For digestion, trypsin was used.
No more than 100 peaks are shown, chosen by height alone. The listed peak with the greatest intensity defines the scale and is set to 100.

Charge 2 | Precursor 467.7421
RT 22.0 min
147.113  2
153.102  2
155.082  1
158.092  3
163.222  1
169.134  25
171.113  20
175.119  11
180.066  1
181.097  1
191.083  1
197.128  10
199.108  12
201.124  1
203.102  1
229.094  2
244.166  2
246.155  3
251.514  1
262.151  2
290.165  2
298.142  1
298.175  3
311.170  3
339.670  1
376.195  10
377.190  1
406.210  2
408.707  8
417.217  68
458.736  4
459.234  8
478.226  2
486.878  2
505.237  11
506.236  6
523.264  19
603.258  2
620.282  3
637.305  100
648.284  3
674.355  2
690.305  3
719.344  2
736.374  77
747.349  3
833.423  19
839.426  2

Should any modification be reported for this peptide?
Nope.

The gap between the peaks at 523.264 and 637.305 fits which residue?
A residue mass of 114.043, that of asparagine (N), matches the observed gap of 114.041.

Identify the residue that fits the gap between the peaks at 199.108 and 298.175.
Difference 99.067, in line with valine (V) (residue mass 99.068).

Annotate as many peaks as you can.
175.119 -> y1, 246.155 -> y2, 523.264 -> y4, 637.305 -> y5, 736.374 -> y6, 833.423 -> y7, 417.217 -> y7 2+, 199.108 -> b2, 298.175 -> b3, 158.092 -> y1-NH3, 620.282 -> y5-NH3, 719.344 -> y6-NH3, 408.707 -> y7-NH3 2+, 181.097 -> b2-H2O, 171.113 -> a2, 458.736 -> p-H2O 2+, 459.234 -> p-NH3 2+, 169.134 -> int PV-CO, 197.128 -> int PV, 229.094 -> int NN, 311.170 -> int PVN

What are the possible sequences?
TPVNNYAR
Confidence: 99%
Other candidates: none in contention